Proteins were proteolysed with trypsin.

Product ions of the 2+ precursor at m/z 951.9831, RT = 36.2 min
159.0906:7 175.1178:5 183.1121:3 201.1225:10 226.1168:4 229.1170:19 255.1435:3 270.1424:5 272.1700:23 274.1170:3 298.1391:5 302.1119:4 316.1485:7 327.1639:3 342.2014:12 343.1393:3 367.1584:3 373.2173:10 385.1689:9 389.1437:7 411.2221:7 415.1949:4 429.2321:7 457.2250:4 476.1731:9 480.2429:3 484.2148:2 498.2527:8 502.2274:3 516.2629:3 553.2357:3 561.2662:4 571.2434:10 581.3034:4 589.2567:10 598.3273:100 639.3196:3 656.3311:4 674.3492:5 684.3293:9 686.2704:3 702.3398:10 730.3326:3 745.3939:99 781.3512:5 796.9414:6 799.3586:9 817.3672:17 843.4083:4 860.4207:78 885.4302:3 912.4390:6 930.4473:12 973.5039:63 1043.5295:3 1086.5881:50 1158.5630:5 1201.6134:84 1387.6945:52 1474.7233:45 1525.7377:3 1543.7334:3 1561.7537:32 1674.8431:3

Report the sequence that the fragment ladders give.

Precursor record: m/z 951.9831 | charge 2+ | neutral mass 1901.952 Da.

The y ladder begins at 19.018 (water plus a proton) and is read from the C-terminus:
y1 175.1178: +156.1000 = R
y2 272.1700: +97.0522 = P
y3 373.2173: +101.0473 = T
y5 598.3273: +225.1100 = a gap consistent with P + Q
y6 745.3939: +147.0666 = F
y7 860.4207: +115.0268 = D
y8 973.5039: +113.0832 = L/I
y9 1086.5881: +113.0842 = L/I
y10 1201.6134: +115.0253 = D
y11 1387.6945: +186.0811 = W
y12 1474.7233: +87.0288 = S
y13 1561.7537: +87.0304 = S
y14 1674.8431: +113.0894 = L/I
Intact peptide (MH+) less the final y ion: 228.12 = a gap consistent with D + L/I, or E + V

b series from the N-terminal end, starting value H+ (1.007):
b2 229.1170: +228.1097 = a gap consistent with D + L/I, or E + V, or M + P
b3 342.2014: +113.0844 = L/I
b4 429.2321: +87.0307 = S
b5 516.2629: +87.0308 = S
b6 702.3398: +186.0769 = W
b7 817.3672: +115.0274 = D
b8 930.4473: +113.0801 = L/I
b9 1043.5295: +113.0822 = L/I
b10 1158.5630: +115.0335 = D

What the steps support is [228.1097]LSSWDLLDF[225.1100]TPR; they leave the rest open. I and L are not distinguished.

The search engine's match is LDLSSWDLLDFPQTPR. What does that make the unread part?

228.1097 Da is LD, whose residues add up to 228.111.
225.1100 Da is PQ, whose residues add up to 225.111.
Its calculated mass is 1901.952 Da, and the precursor gives 1901.952.

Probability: 99%
Peak labels: y5 = 598.3273 | y6 = 745.3939 | y10 = 1201.6134 | y7 = 860.4207 | y8 = 973.5039 | y11 = 1387.6945 | y9 = 1086.5881 | y12 = 1474.7233 | y13 = 1561.7537 | y2 = 272.1700 | b2 = 229.1170 | b7 = 817.3672 | b3 = 342.2014 | b8 = 930.4473 | b6 = 702.3398 | a2 = 201.1225 | y3 = 373.2173 | b7-H2O = 799.3586 | b6-H2O = 684.3293 | internal SSWD = 476.1731 | b5-H2O = 498.2527 | W immonium = 159.0906 | internal SWD = 389.1437 | b4-H2O = 411.2221 | b4 = 429.2321 | internal DLS = 316.1485 | b8-H2O = 912.4390 | a6 = 674.3492 | internal DLS-H2O = 298.1391 | y1 = 175.1178 | b10 = 1158.5630 | internal WD = 302.1119 | y5-NH3 = 581.3034 | internal WDL = 415.1949 | internal PQ = 226.1168 | internal DLLD = 457.2250 | b5 = 516.2629 | internal SW = 274.1170 | internal SWDL = 502.2274 | b9 = 1043.5295 | internal PQT = 327.1639 | y2-NH3 = 255.1435 | y13-H2O = 1543.7334 | y14 = 1674.8431